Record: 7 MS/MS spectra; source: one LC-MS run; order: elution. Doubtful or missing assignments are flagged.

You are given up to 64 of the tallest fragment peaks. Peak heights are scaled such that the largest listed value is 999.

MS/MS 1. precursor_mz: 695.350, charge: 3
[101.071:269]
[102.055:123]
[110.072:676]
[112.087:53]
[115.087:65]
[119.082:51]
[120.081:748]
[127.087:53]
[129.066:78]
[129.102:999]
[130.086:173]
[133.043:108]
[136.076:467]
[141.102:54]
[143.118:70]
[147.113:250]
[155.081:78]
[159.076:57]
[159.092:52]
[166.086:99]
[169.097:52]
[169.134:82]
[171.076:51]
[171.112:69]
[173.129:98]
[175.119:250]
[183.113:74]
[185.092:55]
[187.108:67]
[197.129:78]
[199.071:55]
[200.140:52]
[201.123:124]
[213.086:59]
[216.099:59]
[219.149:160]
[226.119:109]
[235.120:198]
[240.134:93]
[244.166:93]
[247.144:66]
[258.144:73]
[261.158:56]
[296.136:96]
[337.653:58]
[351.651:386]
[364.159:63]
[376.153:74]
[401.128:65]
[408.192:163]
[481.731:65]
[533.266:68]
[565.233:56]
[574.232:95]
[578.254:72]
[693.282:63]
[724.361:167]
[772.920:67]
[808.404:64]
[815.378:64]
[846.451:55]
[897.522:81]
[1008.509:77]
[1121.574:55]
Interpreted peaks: 129.102: y1-H2O; 120.081: Imm-F; 110.072: Imm-H; 351.651: b6++; 101.071: Imm-Q; 147.113: y1; 235.120: b2; 130.086: y1-NH3; 724.361: y6; 408.192: b7++; 102.055: Imm-E; 574.232: b5; 1008.509: y9; 578.254: int. PHEVD; 481.731: b8++; 815.378: b7; 364.159: int. PHE; 565.233: int. PDSHQ
Candidates:
1) HPDSHQLFIGNLPHEVDK picked at isotope +1 (probable)
Calculated monoisotopic mass: 2082.0283 Da; Share of listed intensity explained: 54%; Order not fixed by the main ion series: H1-P2, D3-H5, G10-L12, P13-D17

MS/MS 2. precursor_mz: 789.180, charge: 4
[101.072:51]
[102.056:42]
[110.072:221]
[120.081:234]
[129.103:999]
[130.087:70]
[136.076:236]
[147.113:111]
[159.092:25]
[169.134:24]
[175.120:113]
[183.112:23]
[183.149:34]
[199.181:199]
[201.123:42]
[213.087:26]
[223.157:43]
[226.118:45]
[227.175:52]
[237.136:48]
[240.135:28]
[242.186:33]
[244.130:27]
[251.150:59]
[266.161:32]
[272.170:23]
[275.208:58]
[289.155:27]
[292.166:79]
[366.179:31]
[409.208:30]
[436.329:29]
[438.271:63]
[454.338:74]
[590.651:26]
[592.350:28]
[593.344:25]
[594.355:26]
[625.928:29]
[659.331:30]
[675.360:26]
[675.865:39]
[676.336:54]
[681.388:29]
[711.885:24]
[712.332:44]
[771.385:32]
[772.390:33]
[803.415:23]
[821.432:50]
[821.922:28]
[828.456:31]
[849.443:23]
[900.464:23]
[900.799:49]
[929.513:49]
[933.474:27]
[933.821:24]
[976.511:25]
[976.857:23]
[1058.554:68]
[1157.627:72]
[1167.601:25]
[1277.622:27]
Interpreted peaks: 129.103: y1-H2O; 136.076: Imm-Y; 120.081: Imm-F; 110.072: Imm-H; 199.181: a2; 147.113: y1; 292.166: int. YK; 454.338: b4; 1157.627: y10; 130.087: y1-NH3; 1058.554: y9; 438.271: y3; 251.150: int. HL; 275.208: y2; 227.175: b2; 101.072: Imm-Q; 929.513: y8; 900.799: y23+++; 237.136: int. VH; 223.157: int. HL-CO; 102.056: Imm-E; 242.186: int. IK; 266.161: int. HK; 828.456: y7; 366.179: int. HLD; 436.329: b4-H2O; 681.388: y6; 244.130: int. DK; 594.355: y5; 976.511: y25+++; 933.821: y24+++; 169.134: b3-H2O++; 711.885: y12++
Candidates:
1) LIKVHLDKAQQN[+0.9840]NVEHKVETFSGVYKK (unlikely)
2) LIKVHLDKAQQNN[+0.9840]VEHKVETFSGVYKK (unlikely)
3) LIKVHLDKAQ[+0.9840]QNNVEHKVETFSGVYKK (unlikely)
4) LIKVHLDKAQQ[+0.9840]NNVEHKVETFSGVYKK (unlikely)

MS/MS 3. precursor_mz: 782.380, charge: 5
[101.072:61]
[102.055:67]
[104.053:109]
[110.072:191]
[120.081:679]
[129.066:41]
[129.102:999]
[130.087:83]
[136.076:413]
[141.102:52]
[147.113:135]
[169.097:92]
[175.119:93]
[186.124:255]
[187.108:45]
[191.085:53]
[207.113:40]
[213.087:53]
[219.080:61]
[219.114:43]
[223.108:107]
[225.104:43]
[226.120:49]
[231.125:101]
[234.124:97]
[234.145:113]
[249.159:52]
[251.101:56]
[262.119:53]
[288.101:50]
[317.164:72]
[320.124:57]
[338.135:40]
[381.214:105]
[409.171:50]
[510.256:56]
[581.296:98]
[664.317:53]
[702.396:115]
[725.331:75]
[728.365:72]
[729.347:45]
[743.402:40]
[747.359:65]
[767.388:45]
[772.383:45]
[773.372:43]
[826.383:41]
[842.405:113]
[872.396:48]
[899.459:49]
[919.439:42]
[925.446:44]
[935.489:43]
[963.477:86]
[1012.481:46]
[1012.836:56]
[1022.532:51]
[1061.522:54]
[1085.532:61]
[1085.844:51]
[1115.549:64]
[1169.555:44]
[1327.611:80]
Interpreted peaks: 129.102: y1-H2O; 120.081: Imm-F; 136.076: Imm-Y; 186.124: b2; 110.072: Imm-H; 147.113: y1; 234.145: y2; 842.405: y7; 104.053: Imm-M; 223.108: int. SY-CO; 381.214: y3; 581.296: y5; 234.124: int. NF-CO; 169.097: b2-NH3; 963.477: y24+++; 130.087: y1-NH3; 1327.611: y12; 725.331: b7; 317.164: b3; 728.365: y6; 102.055: Imm-E; 1115.549: y10; 101.072: Imm-Q; 219.080: int. MS; 320.124: int. SSY-H2O; 510.256: y4; 251.101: int. SY; 1061.522: y26+++; 191.085: int. MS-CO; 262.119: int. NF; 664.317: y12++; 213.087: int. PD; 409.171: int. SSYA; 872.396: b8; 772.383: b19+++; 187.108: int. SV; 219.114: int. AF; 338.135: int. SSY
Candidates:
1) GKMSSYAFFVQTC[+57.0215]REEHKKKHPDSSVNFAEFSK picked at isotope +1 (probable)
Calculated monoisotopic mass: 3905.8618 Da; Share of listed intensity explained: 78%; Order not fixed by the main ion series: G1-K2, S4-A7, V10-K19, K20-H21, P22-D23, S24-V26

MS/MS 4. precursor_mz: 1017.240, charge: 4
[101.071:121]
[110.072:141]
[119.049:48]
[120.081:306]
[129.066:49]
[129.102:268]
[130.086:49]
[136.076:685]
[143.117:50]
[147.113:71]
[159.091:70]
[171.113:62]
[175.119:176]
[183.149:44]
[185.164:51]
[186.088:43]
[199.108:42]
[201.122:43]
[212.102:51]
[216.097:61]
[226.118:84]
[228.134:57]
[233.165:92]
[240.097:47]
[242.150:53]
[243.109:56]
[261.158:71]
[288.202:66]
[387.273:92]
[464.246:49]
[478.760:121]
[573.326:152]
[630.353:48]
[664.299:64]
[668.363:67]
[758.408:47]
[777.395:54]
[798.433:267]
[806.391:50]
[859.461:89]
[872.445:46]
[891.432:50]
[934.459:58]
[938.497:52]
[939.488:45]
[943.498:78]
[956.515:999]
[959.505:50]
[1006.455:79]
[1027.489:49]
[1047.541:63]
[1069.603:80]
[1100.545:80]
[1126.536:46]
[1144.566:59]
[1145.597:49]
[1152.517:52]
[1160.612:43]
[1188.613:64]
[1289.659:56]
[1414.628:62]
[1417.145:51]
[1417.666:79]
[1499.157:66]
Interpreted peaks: 956.515: y8; 136.076: Imm-Y; 175.119: y1; 478.760: y8++; 101.071: Imm-Q; 387.273: y3; 859.461: y7; 1069.603: y9; 1006.455: b8; 1417.666: b24++; 1499.157: b25++; 288.202: y2; 1188.613: y20++; 664.299: b5; 171.113: int. PT-CO; 1414.628: b12; 216.097: int. SQ; 228.134: int. LN; 777.395: b6; 242.150: int. QL; 938.497: y8-H2O; 891.432: b7; 959.505: y16++; 630.353: y5; 758.408: y6; 872.445: y15-H2O++; 939.488: y8-NH3; 201.122: int. IS; 199.108: int. PT
Candidates:
1) SREYQLNDSASYYLN[+0.9840]DLDRISQSNYIPTQQDVLR (possible)
2) SREYQLNDSASYYLNDLDRISQSN[+0.9840]YIPTQQDVLR (unlikely)
3) SREYQLNDSASYYLNDLDRISQ[+0.9840]SNYIPTQQDVLR (unlikely)
4) SREYQLNDSASYYLNDLDRISQSNYIPTQQDVLR picked at isotope +1 (unlikely)

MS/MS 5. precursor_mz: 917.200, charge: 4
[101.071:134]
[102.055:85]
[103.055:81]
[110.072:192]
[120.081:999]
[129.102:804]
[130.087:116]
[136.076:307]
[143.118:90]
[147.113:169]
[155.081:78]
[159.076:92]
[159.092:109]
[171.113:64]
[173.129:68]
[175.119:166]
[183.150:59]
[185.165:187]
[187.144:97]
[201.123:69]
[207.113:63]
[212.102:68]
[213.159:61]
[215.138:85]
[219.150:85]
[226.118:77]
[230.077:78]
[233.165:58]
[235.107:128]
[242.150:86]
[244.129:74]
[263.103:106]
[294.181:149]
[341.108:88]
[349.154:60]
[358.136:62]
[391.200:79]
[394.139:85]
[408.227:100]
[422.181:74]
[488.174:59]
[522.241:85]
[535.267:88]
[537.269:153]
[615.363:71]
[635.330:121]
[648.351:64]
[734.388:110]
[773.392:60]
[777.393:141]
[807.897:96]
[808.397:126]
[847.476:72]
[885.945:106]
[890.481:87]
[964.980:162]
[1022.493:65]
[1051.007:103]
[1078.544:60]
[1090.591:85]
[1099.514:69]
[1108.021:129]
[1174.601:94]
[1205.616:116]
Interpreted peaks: 120.081: Imm-F; 129.102: y1-H2O; 136.076: Imm-Y; 185.165: a2; 147.113: y1; 964.980: y18++; 537.269: y4; 294.181: y2; 101.071: Imm-Q; 1108.021: y21++; 235.107: int. DF-CO; 808.397: y14++ M+1; 130.087: y1-NH3; 734.388: b6; 885.945: y16++; 263.103: int. DF; 1051.007: y20++; 408.227: y3; 807.897: y14++; 159.076: int. GT; 143.118: int. VA-CO; 242.150: int. IQ; 522.241: int. KDFM; 102.055: Imm-E; 391.200: y3-NH3; 230.077: int. GGD; 155.081: int. GP; 244.129: int. KD; 847.476: b7; 1099.514: y21-NH3++; 201.123: int. SI; 173.129: int. SI-CO; 1022.493: y19++; 171.113: int. VA; 358.136: int. QGGD; 213.159: b2
Candidates:
1) VIKDFMIQGGDFVNGDGTGVASIYRGPFADENFK picked at isotope +1 (probable)
Calculated monoisotopic mass: 3663.7668 Da; Share of listed intensity explained: 69%; Order not fixed by the main ion series: V1-I2, K3-M6, Q8-V13, G17-T18, G19-V20, A21-D30

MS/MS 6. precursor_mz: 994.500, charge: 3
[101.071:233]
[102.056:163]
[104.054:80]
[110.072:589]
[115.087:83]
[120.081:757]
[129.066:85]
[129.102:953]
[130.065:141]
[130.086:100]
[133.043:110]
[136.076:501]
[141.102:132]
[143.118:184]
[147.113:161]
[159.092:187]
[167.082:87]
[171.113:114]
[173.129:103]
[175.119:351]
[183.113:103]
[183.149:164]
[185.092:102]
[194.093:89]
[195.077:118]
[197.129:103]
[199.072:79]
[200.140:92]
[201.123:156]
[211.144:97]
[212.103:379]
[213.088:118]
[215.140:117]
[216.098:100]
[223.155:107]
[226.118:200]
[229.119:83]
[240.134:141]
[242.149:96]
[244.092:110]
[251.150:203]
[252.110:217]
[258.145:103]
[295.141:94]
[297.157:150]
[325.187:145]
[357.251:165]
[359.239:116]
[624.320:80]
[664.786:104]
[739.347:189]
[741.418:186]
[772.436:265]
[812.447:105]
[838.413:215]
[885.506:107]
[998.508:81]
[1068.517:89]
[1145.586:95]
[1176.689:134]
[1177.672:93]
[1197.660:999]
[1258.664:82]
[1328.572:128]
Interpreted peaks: 1197.660: y11; 110.072: Imm-H; 175.119: y1; 772.436: y7; 101.071: Imm-Q; 838.413: b7; 251.150: b2; 739.347: b6; 102.056: Imm-E; 1328.572: b11; 359.239: y3; 133.043: Imm-C(cam); 885.506: y8; 223.155: a2; 664.786: b11++; 104.054: Imm-M; 624.320: b5
Candidates:
1) HLMELDVSC[+57.0215]NEIQTIPSQIGNLEALR picked at isotope +1 (probable)
Calculated monoisotopic mass: 2979.4794 Da; Share of listed intensity explained: 34%; Order not fixed by the main ion series: H1-L2, M3-L5, S8-E11, I12-I15, P16-Q18, G20-E23, A24-L25

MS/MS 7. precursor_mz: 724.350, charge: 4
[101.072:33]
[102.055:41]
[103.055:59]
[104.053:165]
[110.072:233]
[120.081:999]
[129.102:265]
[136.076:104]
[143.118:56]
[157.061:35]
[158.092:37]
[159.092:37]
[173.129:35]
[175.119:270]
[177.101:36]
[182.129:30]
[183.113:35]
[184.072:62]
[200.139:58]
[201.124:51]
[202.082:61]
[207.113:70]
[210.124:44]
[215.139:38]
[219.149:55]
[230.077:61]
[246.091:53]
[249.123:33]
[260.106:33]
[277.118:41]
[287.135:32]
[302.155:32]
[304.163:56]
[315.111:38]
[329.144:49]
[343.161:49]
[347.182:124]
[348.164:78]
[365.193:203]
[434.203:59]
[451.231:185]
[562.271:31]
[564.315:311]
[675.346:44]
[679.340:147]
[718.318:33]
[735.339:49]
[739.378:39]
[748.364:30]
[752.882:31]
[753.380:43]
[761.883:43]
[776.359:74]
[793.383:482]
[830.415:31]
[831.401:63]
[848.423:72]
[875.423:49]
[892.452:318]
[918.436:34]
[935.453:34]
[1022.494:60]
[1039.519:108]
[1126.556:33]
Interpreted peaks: 120.081: Imm-F; 793.383: y6; 892.452: y7; 564.315: y4; 175.119: y1; 110.072: Imm-H; 365.193: b3; 451.231: y3; 104.053: Imm-M; 679.340: y5; 347.182: b3-H2O; 1039.519: y8; 348.164: b3-NH3; 776.359: y6-NH3; 848.423: b8; 831.401: b8-NH3; 202.082: int. ND-CO; 230.077: int. ND; 1022.494: b10; 434.203: y3-NH3; 200.139: a2; 304.163: y2; 201.124: int. IS; 329.144: int. VND; 735.339: b7; 343.161: int. NDI; 875.423: y7-NH3; 210.124: b2-H2O; 753.380: b15-NH3++; 761.883: b15++; 102.055: Imm-E; 277.118: int. FE; 158.092: y1-NH3; 173.129: int. IS-CO; 183.113: int. IS-H2O; 935.453: b9; 918.436: b9-NH3; 101.072: a1; 718.318: b7-NH3; 260.106: int. AMG; 1126.556: y9; 249.123: int. FE-CO; 287.135: y2-NH3; 302.155: int. MGI; 752.882: b15-H2O++; 830.415: b8-H2O
Candidates:
1) QVHPDTGISSKAMGIMN[+0.9840]SFVNDIFER (probable)
Calculated monoisotopic mass: 2893.3739 Da; Share of listed intensity explained: 83%; Order not fixed by the main ion series: Q1-H3, P4-G7, K11-I15, M16-N17

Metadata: Species: Homo sapiens. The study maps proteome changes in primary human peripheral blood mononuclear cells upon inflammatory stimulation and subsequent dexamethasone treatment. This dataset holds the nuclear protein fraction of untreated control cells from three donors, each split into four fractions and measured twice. Sample details: material: peripheral blood mononuclear cells; treatment: untreated control; extract: nuclear proteins; method: Q Exactive LC-MS/MS. Proteolysis was carried out with trypsin. The peptide ions were fragmented by HCD.